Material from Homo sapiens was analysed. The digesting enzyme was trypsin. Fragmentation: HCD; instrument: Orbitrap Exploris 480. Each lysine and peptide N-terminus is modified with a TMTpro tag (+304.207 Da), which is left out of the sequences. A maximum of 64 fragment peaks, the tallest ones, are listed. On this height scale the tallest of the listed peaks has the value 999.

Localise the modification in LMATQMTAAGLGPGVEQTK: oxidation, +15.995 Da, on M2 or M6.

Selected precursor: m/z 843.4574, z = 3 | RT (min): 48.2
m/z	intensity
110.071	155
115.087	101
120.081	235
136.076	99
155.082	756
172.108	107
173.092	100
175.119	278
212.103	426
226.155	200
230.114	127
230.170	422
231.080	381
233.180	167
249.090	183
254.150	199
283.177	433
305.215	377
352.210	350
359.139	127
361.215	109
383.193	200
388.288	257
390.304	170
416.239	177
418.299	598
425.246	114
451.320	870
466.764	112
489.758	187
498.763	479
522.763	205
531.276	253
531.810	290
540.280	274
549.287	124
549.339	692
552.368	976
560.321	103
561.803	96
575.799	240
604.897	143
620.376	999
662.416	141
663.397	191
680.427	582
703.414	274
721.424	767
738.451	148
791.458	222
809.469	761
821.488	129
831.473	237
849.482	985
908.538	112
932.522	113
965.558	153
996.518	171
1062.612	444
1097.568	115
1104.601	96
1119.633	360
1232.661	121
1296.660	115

M6, not M2, is consistent with b3 at 620.376, b4 at 721.424 and b5 at 849.482. LMATQM[Oxidation]TAAGLGPGVEQTK, with M6 as the site.

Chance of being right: 0.99
Fragment matches: 451.320 is y1, 552.368 is y2, 680.427 is y3, 809.469 is y4, 908.538 is y5, 965.558 is y6, 1062.612 is y7, 531.810 is y7 2+, 1119.633 is y8, 560.321 is y8 2+, 418.299 is b1, 549.339 is b2, 620.376 is b3, 721.424 is b4, 849.482 is b5, 996.518 is b6, 1097.568 is b7, 1296.660 is b10, 662.416 is y3-H2O, 663.397 is y3-NH3, 791.458 is y4-H2O, 703.414 is b4-H2O, 831.473 is b5-H2O, 932.522 is b6-CH4SO, 1104.601 is b8-CH4SO, 1232.661 is b10-CH4SO, 390.304 is a1, 821.488 is a5, 155.082 is internal-GP, 173.092 is internal-AT, 212.103 is internal-GPG, 230.114 is internal-TQ, 231.080 is internal-M[Oxidation]T-H2O, 249.090 is internal-M[Oxidation]T, 254.150 is internal-PGV, 383.193 is internal-PGVE, 305.215 is tag ion